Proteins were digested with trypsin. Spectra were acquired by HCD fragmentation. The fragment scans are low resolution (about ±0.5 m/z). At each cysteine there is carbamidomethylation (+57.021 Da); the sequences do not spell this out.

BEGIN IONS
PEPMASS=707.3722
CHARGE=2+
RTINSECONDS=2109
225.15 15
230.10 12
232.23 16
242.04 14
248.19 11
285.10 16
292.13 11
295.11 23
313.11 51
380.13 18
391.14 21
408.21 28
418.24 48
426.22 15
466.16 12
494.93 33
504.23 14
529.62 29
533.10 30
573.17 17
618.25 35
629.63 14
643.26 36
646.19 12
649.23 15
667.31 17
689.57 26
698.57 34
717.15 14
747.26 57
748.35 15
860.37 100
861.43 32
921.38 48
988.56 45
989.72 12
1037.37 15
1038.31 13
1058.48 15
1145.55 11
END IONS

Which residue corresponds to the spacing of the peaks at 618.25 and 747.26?
A difference of 129.01 is observed; it matches glutamate (E), residue mass 129.04.

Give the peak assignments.
  391.14 y(3) +SER
  504.23 y(4) +L
  618.25 y(5) +N
  747.26 y(6) +E
  860.37 y(7) +L
  988.56 y(8) +K
  494.93 y(8)²⁺
  313.11 b(4)
  426.22 b(5) +L
  667.31 b(7) +KL
  295.11 b(4)-H2O
  408.21 b(5)-H2O
  649.23 b(7)-H2O
  285.10 a(4)
  698.57 p-H2O²⁺
  748.35 y(6) 13C
  861.43 y(7) 13C
  989.72 y(8) 13C

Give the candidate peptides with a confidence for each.
(pyro)-QGGSLKLENLSER
Confidence: confident, 99%
Could also be: nothing close

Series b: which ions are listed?
b4, b5 and b7.

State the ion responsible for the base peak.
The peak at m/z 860.37 is assigned to y(7), which represents the last 7 residues (LENLSER), charge 1+.

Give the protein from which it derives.
Anti-sigma-B factor antagonist (rsbV, P17903), residues 72 to 84.